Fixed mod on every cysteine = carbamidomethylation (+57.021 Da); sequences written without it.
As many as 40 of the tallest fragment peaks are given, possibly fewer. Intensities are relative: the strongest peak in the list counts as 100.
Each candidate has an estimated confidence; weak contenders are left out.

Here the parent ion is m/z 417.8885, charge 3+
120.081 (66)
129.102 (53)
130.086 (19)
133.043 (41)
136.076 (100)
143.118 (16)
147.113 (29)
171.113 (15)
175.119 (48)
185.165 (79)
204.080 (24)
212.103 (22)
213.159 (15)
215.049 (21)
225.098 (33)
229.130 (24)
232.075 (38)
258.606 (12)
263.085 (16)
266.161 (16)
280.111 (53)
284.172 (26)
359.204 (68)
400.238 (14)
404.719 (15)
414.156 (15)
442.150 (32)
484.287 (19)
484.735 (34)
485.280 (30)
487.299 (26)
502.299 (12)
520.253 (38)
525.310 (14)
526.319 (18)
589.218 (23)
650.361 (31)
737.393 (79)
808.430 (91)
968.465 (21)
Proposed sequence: IVACASYKPSR
Match probability: 99%
Modifications: only the fixed ones
Protein: Complement C5 (C5, P01031)
Species: Homo sapiens
Residues whose order the peaks leave open: I1-V2, P9-S10
Fragment matches: 133.043 = immonium C(cam), 136.076 = immonium Y, 143.118 = int VA-CO, 171.113 = int VA, 175.119 = y1, 185.165 = a2, 204.080 = int AC-CO, 213.159 = b2, 232.075 = int AC, 359.204 = y3, 404.719 = y7++, 484.735 = y8++, 487.299 = y4, 520.253 = y9++, 650.361 = y5, 737.393 = y6, 808.430 = y7, 968.465 = y8

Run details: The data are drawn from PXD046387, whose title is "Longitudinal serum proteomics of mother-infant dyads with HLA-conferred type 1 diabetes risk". Sample: Homo sapiens. Conditions of this sample: material: cord blood serum; clinical group: HLA-conferred type 1 diabetes risk; time: birth. For digestion, trypsin was used. Acquisition: HCD on Q Exactive HF.